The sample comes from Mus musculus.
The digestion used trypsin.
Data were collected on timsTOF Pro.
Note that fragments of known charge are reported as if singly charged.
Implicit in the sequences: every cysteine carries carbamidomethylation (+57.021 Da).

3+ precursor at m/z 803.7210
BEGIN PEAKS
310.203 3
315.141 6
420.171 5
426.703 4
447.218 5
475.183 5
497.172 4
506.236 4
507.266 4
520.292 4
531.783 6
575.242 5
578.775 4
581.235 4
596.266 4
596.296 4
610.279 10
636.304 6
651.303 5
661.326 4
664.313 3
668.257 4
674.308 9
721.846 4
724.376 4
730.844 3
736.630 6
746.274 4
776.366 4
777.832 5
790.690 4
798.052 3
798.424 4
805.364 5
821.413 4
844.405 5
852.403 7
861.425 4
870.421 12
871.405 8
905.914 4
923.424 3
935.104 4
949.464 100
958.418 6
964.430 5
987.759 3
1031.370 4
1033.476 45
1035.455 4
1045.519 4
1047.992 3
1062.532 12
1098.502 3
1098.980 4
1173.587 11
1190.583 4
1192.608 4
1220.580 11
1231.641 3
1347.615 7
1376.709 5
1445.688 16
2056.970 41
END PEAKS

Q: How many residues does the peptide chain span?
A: Peptide length = 20 residues.

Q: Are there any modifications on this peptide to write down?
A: Negative.

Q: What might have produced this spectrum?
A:
- AHLGQESFYWQLPEIYQGDK (confidence 0.99)

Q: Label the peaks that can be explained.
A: y(7)²⁺ = 426.703, y(4) = 447.218, b(5) = 507.266, y(9)²⁺ = 531.783, y(5) = 610.279, b(6) = 636.304, b(11)²⁺ = 674.308, b(12)-H2O²⁺ = 721.846, b(12)²⁺ = 730.844, prec-NH3³⁺ = 798.052, y(7) = 852.403, b(8) = 870.421, y(8) = 949.464, b(9) = 1033.476, y(9)-NH3 = 1045.519, y(9) = 1062.532, y(10)-NH3 = 1173.587, y(10) = 1190.583, b(11) = 1347.615, y(11) = 1376.709

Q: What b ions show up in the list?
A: b5, b6, b8, b9, b11 and b12.

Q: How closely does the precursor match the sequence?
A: Computed m/z 803.7218, giving -1.1 ppm error.